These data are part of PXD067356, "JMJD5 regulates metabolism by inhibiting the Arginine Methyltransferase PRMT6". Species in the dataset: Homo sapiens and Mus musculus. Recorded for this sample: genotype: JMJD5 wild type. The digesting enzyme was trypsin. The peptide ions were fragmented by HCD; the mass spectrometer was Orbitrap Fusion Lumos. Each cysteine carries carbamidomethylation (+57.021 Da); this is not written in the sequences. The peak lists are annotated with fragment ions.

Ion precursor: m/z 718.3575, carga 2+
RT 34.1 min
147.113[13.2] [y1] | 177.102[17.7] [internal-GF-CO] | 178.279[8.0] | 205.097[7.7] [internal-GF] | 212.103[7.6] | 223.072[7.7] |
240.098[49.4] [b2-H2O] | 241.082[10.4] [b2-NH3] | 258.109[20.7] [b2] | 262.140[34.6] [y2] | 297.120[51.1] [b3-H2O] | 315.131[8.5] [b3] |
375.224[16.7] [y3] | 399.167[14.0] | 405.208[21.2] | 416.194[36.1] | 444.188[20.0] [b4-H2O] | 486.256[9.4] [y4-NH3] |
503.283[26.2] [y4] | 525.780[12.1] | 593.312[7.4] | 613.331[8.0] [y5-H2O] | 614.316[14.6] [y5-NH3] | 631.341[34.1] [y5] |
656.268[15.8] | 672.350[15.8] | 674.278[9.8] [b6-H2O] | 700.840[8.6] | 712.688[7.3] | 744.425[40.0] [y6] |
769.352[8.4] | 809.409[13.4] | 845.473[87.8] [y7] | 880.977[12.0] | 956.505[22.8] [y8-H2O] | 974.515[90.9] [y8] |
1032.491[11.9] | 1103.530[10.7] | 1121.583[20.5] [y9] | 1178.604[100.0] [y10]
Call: EQGFETLQQIDK
Reliability: confident, 99%
Alternatives: none
Modifications: none
Chemical formula: C62H98N16O23
Precursor error: +1.0 ppm
Intensity explained: 77%
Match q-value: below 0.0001
Source protein: Protein WWC2 (WWC2, Q6AWC2)
Measured neutral mass: 1434.700 Da
Order not shown by the fragments: E1-Q2